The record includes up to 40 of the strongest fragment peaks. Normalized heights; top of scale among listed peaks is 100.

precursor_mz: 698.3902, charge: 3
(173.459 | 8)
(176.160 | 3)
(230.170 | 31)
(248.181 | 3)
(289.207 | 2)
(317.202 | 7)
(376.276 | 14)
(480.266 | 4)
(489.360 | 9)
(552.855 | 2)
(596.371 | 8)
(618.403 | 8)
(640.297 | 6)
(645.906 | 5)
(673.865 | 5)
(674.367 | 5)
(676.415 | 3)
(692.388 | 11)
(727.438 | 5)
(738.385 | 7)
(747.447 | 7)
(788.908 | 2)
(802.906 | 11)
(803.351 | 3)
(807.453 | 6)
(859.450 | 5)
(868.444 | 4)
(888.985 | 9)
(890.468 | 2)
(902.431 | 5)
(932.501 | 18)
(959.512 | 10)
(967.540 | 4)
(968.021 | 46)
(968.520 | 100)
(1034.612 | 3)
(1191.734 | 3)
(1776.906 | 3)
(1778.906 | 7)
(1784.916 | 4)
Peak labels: y1 +K(tmt) = 376.28 | y2 +L = 489.36 | y3 +E = 618.40 | y4 +E = 747.45 | y5++ +K(tmt) = 552.86 | y6 +S = 1191.73 | y6++ = 596.37 | y7++ +V = 645.91 | y8++ +Y = 727.44 | y9++ +C(cam) = 807.45 | y10++ +Y = 888.99 | b1 +(tmt)-S = 317.20 | b2 +Y = 480.27 | b3 +C(cam) = 640.30 | b5 +YV = 902.43 | b7++ +SK(tmt) = 673.87 | b8++ +E = 738.39 | b9++ +E = 802.91 | b10++ +L = 859.45 | a1 = 289.21 | p-H2O+++ = 692.39 | tag ion = 230.17 | b7++ isotope = 674.37
Possible identities:
1. (tmt)-SYC(cam)YVSK(tmt)EELK(tmt)	confident, 99%
Chemical formula: C86[13C]12H156N17[15N]3O27S
Calculated monoisotopic mass: 2092.1483 Da
Error: +0.2 ppm
Cleavages seen: 10 of 10
From protein: Isopentenyl-diphosphate Delta-isomerase 1 (IDI1, Q13907)
Protein positions: 170-180
Precursor neutral mass: 2092.149 Da

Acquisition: Source species: Homo sapiens. Conditions of this sample: material: sperm from semen; clinical group: normal. Proteolysis: trypsin. Peptides were fragmented with HCD and the spectra were recorded on Orbitrap Fusion.